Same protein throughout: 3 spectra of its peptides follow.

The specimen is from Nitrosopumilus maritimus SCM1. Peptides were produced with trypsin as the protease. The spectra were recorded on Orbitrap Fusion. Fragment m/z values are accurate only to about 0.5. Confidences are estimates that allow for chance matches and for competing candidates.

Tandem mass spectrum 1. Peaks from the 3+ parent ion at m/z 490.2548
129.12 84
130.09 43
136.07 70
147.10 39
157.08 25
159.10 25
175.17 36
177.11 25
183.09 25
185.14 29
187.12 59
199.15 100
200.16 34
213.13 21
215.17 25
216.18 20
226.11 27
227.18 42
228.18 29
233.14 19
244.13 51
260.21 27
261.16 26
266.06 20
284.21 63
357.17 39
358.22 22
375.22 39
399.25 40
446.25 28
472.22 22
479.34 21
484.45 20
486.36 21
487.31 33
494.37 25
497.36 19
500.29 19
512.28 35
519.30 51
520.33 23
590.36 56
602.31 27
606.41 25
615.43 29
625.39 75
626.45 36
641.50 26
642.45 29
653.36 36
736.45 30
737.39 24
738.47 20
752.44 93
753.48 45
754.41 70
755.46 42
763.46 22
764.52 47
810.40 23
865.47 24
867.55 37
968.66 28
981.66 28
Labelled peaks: 147.10 y1 +K, 284.21 y2 +H, 399.25 y3 +D, 512.28 y4 +I, 625.39 y5 +L, 754.41 y6 +E, 867.55 y7 +I, 981.66 y8 +N, 357.17 b3 +LNE, 602.31 b5 +MN, 479.34 b8^2+ +IEL, 129.12 y1-H2O, 494.37 y4-H2O, 484.45 precursor-H2O^3+, 626.45 y5 13C, 755.46 y6 13C
Ranked matches: {"LNEMNIELIDHK": "99%"}

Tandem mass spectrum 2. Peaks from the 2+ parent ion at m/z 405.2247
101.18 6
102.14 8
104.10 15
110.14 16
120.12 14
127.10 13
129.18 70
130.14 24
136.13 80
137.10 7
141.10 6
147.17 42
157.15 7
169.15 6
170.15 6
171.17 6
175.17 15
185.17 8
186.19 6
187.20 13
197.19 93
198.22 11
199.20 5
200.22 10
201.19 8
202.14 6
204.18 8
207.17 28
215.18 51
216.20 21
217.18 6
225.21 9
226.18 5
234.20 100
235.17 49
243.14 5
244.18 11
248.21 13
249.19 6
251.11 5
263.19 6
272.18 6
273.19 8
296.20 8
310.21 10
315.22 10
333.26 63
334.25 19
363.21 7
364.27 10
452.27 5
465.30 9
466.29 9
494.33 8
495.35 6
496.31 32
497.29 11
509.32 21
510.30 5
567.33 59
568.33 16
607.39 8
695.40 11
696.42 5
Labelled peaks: 147.17 y1 +K, 234.20 y2 +S, 333.26 y3 +V, 496.31 y4 +Y, 567.33 y5 +A, 243.14 b2 +EI, 129.18 y1-H2O, 315.22 y3-H2O, 225.21 b2-H2O, 296.20 b3-H2O, 102.14 a1, 215.18 a2, 136.13 imm. Y, 497.29 y4 13C, 568.33 y5 13C
Ranked matches: {"EIAYVSK": "99%"}

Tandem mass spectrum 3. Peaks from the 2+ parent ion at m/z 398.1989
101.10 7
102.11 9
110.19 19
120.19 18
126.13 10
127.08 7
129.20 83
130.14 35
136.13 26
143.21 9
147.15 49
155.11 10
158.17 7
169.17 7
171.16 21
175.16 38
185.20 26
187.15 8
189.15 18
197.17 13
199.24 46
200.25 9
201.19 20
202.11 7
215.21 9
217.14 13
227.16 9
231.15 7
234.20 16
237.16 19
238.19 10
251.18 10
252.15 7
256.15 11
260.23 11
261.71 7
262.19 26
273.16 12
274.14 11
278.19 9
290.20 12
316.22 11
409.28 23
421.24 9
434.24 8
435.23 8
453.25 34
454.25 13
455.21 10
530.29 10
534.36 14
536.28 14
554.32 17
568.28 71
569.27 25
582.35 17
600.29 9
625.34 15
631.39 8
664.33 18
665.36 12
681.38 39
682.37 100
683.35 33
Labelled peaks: 147.15 y1 +K, 262.19 y2 +D, 409.28 y3 +F, 625.34 y5 +SE, 682.37 y6 +G, 171.16 b2 +LG, 534.36 b5 +SEF, 129.20 y1-H2O, 664.33 y6-H2O, 631.39 b6-H2O, 143.21 a2, 120.19 imm. F, 683.35 y6 13C
Ranked matches: {"LGSEFDK": "98%"}

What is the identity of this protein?
Cysteine--tRNA ligase (cysS, A9A2F2).

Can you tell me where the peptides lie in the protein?
EIAYVSK (129-135), LGSEFDK (339-345), LNEMNIELIDHK (436-447).

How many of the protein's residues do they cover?
The protein has 462 residues and they cover 26 of them (6%).